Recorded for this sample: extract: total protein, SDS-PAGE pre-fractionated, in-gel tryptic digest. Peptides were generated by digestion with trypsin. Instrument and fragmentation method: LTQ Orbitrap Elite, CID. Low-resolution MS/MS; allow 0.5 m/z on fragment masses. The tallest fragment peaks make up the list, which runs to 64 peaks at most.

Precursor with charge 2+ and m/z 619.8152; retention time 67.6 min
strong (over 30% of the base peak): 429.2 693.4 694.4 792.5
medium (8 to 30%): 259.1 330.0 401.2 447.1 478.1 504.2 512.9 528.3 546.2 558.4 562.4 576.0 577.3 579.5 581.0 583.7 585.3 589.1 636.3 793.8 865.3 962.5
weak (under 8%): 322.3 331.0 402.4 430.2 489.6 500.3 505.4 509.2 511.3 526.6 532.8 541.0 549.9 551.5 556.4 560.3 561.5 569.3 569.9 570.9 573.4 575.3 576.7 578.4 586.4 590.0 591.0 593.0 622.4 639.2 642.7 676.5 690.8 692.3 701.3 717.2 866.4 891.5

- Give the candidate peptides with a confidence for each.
  EM(+15.99)AVVGGTGVFR
Confidence in the match: 99%
Close rivals: none in contention

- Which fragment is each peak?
  693.4 [y7], 792.5 [y8], 429.2 [b4-H2O], 694.4 [y7 M+1], 330.0 [b3-H2O], 528.3 [b5-H2O], 636.3 [y6], 546.2 [b5], 259.1 [b2-H2O], 585.3 [b6-H2O], 562.4 [y5-NH3], 579.5 [y5], 478.1 [y4], 447.1 [b4], 962.5 [y10], 891.5 [y9], 322.3 [y2], 430.2 [b4-H2O M+1], 586.4 [b6-H2O M+1]

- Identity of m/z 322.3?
  The ion y2 accounts for m/z 322.3: the last 2 residues (FR), charge 1+.